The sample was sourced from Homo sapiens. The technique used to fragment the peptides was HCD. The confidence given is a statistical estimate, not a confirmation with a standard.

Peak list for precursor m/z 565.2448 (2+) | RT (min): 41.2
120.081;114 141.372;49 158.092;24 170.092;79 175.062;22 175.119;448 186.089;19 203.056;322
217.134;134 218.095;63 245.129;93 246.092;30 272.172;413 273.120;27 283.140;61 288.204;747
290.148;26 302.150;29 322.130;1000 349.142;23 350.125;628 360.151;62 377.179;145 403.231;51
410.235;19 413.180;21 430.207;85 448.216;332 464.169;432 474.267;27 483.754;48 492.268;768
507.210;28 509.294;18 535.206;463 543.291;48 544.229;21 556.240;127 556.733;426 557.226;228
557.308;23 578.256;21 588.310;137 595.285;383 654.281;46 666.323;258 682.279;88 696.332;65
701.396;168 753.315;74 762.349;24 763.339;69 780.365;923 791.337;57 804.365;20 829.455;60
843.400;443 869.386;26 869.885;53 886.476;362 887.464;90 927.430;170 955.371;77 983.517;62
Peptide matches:
  [Acetyl]-C[Carbamidomethyl]FNAFASDR - 90%
Modifications: acetylation on the N-terminus and carbamidomethylation on C1
Chemical formula: C48H68N14O16S
Calculated monoisotopic mass: 1128.4658 Da
Bond coverage: 8 of 8
Stretches of unproven order: none
Marked peaks: immonium F at 120.08, y1-17 at 158.09, y1 at 175.12, internal NA at 186.09, y2-17 at 273.12, y2 at 290.15, y3-17 at 360.15, y3 at 377.18, y4-18 at 430.21, y4 at 448.22, parent-18^2 at 556.24, parent-17^2 at 556.73, y5-17 at 578.26, y5 at 595.29, y6 at 666.32, y7-18 at 762.35, y7-17 at 763.34, y7 at 780.37, y8 at 927.43, b8 at 955.37